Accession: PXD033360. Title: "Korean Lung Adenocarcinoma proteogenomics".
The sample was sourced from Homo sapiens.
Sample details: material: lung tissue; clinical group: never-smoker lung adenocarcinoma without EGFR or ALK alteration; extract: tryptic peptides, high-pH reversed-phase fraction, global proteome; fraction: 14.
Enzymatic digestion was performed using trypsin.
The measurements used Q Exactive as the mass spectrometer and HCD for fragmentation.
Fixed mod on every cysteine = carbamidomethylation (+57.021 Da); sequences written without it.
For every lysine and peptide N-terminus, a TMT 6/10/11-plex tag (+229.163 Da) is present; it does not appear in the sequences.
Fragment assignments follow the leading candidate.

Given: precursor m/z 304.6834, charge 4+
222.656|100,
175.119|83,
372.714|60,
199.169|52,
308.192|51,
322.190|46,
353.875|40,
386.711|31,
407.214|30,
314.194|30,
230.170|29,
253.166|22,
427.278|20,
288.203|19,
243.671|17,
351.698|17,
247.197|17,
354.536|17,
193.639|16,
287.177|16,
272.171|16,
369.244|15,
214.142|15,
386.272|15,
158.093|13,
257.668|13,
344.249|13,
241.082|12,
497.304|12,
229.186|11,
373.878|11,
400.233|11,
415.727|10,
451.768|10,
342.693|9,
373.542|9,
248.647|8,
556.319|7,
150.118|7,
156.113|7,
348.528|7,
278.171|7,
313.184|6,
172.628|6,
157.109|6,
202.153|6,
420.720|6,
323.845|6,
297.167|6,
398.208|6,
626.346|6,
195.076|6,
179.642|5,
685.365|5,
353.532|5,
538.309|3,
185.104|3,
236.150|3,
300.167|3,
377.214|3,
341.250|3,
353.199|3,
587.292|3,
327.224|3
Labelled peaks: y3²⁺ = 222.656, y1 = 175.119, b3²⁺ = 322.190, b4²⁺ = 386.711, y6-NH3²⁺ = 407.214, y2-NH3 = 314.194, intact tag = 230.170, y3-NH3 = 427.278, y5²⁺ = 351.698, b1²⁺ = 193.639, y4²⁺ = 287.177, y3-NH3²⁺ = 214.142, b1 = 386.272, y1-NH3 = 158.093, b2²⁺ = 257.668, b2-NH3 = 497.304, y6²⁺ = 415.727, y5-H2O²⁺ = 342.693, y4-NH3 = 556.319, y4-H2O²⁺ = 278.171, b3-H2O²⁺ = 313.184, y1-H2O = 157.109, b3-NH3 = 626.346, y5-NH3 = 685.365
Sequences that fit:
#1 RQEELRR (confidence 98%)
Mods: only the fixed ones | Formula: C47[13C]4H91N18[15N]O15 | Monoisotopic mass: 1214.7047 Da | Mass error: -0.1 ppm | Intensity explained: 52% | Bond coverage: 5 of 6 | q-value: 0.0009